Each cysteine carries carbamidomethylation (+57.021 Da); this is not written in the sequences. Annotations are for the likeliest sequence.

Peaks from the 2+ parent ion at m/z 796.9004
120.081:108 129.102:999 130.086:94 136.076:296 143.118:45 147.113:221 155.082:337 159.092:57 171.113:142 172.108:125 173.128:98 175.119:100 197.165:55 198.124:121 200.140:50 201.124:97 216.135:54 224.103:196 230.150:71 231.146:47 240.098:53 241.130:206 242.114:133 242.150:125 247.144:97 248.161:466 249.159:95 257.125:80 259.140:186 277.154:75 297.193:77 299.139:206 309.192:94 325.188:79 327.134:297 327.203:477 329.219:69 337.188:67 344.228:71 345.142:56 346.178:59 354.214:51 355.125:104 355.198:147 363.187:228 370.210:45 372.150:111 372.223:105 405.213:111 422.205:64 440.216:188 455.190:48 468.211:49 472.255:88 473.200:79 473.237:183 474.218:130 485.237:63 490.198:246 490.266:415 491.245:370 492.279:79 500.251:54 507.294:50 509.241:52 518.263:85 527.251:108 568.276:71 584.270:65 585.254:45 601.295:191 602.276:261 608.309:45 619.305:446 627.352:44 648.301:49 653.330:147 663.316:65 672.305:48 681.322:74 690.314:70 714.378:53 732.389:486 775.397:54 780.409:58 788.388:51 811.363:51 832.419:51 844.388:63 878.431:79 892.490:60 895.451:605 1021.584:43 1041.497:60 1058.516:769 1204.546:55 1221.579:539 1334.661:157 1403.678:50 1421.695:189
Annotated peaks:
- 147.113: y1
- 248.161: y2
- 363.187: y3
- 491.245: y4
- 619.305: y5
- 732.389: y6
- 895.451: y7
- 1058.516: y8
- 1221.579: y9
- 1334.661: y10
- 1421.695: y11
- 172.108: b1
- 259.140: b2
- 372.223: b3
- 129.102: y1-H2O
- 130.086: y1-NH3
- 230.150: y2-H2O
- 473.237: y4-H2O
- 474.218: y4-NH3
- 601.295: y5-H2O
- 602.276: y5-NH3
- 714.378: y6-H2O
- 878.431: y7-NH3
- 1041.497: y8-NH3
- 1204.546: y9-NH3
- 1403.678: y11-H2O
- 241.130: b2-H2O
- 242.114: b2-NH3
- 354.214: b3-H2O
- 355.198: b3-NH3
- 518.263: b4-NH3
- 681.322: b5-NH3
- 844.388: b6-NH3
- 422.205: b6-H2O²⁺
- 231.146: a2
- 344.228: a3
- 788.388: precursor-NH3²⁺
- 173.128: internal SL-CO
- 201.124: internal SL
- 242.150: internal IQ
- 249.159: internal LY-CO
- 257.125: internal QQ
- 277.154: internal LY
- 299.139: internal YY-CO
- 327.134: internal YY
- 345.142: internal QDT
- 370.210: internal IQQ
- 372.150: internal QQD
- 405.213: internal YIQ
- 440.216: internal LYY
- 473.200: internal QQDT
- 485.237: internal IQQD
- 490.198: internal YYY
- 527.251: internal SLYY
- 568.276: internal YYIQ
- 136.076: imm Y
Rank 1: [Carbamyl]-KSLYYYIQQDTK
P(correct): 0.99
Modified residues: carbamylation on the N-terminus
Calculated monoisotopic mass: 1591.7882 Da
Observed mass: 1591.786 Da
Residues whose order the peaks leave open: none

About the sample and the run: Origin (species): Homo sapiens. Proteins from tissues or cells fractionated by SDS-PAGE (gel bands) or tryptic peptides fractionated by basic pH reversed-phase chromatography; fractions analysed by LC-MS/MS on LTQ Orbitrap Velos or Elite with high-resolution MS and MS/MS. Sample conditions: clinical group: histologically normal; time: adult; material: natural killer cells; extract: basic reversed-phase peptide fractionation; method: basic reversed-phase fractionation, LTQ Orbitrap Elite; fraction: 02. The peptide ions were fragmented by HCD.